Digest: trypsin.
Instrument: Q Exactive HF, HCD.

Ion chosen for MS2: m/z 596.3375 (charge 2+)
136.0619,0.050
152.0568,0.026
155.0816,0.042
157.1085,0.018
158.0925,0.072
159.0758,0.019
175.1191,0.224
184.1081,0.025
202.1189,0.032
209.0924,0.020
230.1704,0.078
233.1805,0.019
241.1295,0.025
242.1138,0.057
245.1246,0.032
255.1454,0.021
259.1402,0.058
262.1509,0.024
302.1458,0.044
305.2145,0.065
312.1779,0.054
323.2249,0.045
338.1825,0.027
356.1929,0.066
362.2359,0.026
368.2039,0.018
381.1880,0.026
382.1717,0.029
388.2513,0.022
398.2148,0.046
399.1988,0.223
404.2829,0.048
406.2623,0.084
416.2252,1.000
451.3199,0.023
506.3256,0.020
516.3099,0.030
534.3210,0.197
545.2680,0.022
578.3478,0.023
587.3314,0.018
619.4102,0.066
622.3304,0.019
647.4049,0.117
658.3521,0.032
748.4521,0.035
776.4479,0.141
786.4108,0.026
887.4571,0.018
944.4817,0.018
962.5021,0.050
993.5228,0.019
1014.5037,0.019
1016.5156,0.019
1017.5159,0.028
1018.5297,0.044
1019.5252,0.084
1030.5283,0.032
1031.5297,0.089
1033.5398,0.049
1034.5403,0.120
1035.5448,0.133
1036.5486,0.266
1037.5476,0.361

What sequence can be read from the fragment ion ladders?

The neutral mass calculated from the precursor m/z 596.3375 and charge 2+ is 1190.660 Da.

y series read C-terminus first; origin at water plus a proton (19.018):
y1 175.1191: +156.1013 = R
y2 262.1509: +87.0318 = S
y4 416.2252: +154.0743 = a mass that would fit G + P
y5 545.2680: +129.0428 = E
y6 658.3521: +113.0841 = L/I
y7 786.4108: +128.0587 = Q
The gap from the last y ion to the whole peptide (MH+) is 405.26, which corresponds to T with the terminal +304.21

b series, read from the N-terminus, starting from a proton (1.007):
b1 406.2623: +405.2550 = T with the terminal +304.21
b2 534.3210: +128.0587 = Q
b3 647.4049: +113.0839 = L/I
b4 776.4479: +129.0430 = E

Result: [TMTpro]-TQLE{154.0743}SR, incomplete where a mass is shown. L = Leu or Ile.

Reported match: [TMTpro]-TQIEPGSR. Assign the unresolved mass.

- PG: calculated 154.074, observed 154.0743
Peptide mass: 1190.658 Da (calculated).

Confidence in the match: 99%
Fragment ions:
ion	m/z
y4	416.2252
y1	175.1191
y4-NH3	399.1988
b2	534.3210
b4	776.4479
b3	647.4049
b1	406.2623
y1-NH3	158.0925
a3	619.4102
cleaved tag	305.2145
int. PGS	242.1138
y4-H2O	398.2148
y3-NH3	302.1458
int. PG	155.0816
a4	748.4521
y2-NH3	245.1246
y6	658.3521
b2-H2O	516.3099
y7	786.4108
y2	262.1509
y5	545.2680
a2	506.3256
precursor-H2O 2+	587.3314
y1-H2O	157.1085